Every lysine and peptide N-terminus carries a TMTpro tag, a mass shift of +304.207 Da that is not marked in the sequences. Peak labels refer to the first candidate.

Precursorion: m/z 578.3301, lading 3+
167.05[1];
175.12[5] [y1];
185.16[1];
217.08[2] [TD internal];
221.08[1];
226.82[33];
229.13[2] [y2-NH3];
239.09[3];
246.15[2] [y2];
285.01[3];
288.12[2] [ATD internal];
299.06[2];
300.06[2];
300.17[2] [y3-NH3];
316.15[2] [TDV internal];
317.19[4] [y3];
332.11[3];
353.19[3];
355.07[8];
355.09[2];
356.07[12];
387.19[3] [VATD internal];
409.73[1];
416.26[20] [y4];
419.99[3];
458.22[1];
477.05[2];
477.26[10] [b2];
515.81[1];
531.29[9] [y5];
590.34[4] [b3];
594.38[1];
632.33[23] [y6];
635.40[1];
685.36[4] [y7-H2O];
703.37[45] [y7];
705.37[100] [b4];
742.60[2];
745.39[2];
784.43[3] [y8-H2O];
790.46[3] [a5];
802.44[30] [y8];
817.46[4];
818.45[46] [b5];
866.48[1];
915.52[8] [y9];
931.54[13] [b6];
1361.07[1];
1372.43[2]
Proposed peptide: GDLDILVATDVAAR
Posterior probability: 0.99
Mods: only the fixed ones | Monoisotopic mass: 1731.9692 Da | Error: -0.4 ppm | Bonds covered: 12 of 13 | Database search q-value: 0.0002 | Residues whose order the peaks leave open: G1-D2

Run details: The sample was digested using trypsin. Instrument used: Orbitrap Fusion Lumos.